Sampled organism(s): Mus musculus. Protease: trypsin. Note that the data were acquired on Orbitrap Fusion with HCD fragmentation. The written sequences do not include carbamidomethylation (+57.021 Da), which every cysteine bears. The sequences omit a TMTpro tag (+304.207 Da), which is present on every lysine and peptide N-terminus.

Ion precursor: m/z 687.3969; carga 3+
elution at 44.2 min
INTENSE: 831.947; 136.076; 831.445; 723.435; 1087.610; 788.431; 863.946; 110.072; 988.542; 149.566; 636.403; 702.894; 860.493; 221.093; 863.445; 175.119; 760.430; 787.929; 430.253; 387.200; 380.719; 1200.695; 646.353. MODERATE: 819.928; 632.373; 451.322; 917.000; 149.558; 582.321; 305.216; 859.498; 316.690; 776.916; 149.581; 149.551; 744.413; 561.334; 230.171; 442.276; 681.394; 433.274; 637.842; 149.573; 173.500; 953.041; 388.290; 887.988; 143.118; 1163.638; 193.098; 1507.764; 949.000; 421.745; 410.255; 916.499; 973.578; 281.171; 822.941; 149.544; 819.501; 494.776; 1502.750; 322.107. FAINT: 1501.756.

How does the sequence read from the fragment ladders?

The precursor at m/z 687.3969 with charge 3+ has a neutral mass of 2059.169 Da.

In the y series, reading runs from the C-terminus and begins at water plus a proton (19.018):
y1 451.322: +432.304 = K(+304.21)
y3 636.403: +185.081 = maybe A + N, or G + Q; order not shown
y4 723.435: +87.032 = S
y5 860.493: +137.058 = H
y6 973.578: +113.085 = L/I
Subtract the last y ion from the whole peptide (MH+): 1086.60 = a stretch of undetermined residues

b ladder, read from the N-terminal end, beginning with a proton (1.007):
b1 433.274: +432.267 = Q with the terminal +304.21
b2 561.334: +128.060 = Q
b3 632.373: +71.039 = A
b4 760.430: +128.057 = Q
b5 859.498: +99.068 = V
b6 988.542: +129.044 = E
b7 1087.610: +99.068 = V
b8 1200.695: +113.085 = L/I

Together the steps give QQAQVEVLHS[185.081 Da]K, with each open stretch written as its mass. Leu and Ile weigh the same, so both are written L.

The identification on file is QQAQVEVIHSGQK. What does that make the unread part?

The gap of 185.081 is GQ, calculated 185.080.
Calculated mass 2059.167 Da; observed 2059.169 Da.

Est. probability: 99%
Ions assigned: 451.32 = y1 | 636.40 = y3 | 723.44 = y4 | 860.49 = y5 | 973.58 = y6 | 433.27 = b1 | 561.33 = b2 | 632.37 = b3 | 760.43 = b4 | 859.50 = b5 | 988.54 = b6 | 1087.61 = b7 | 1200.70 = b8 | 421.75 = y5-H2O++ | 681.39 = parent-H2O+++ | 110.07 = imm. H | 305.22 = cleaved tag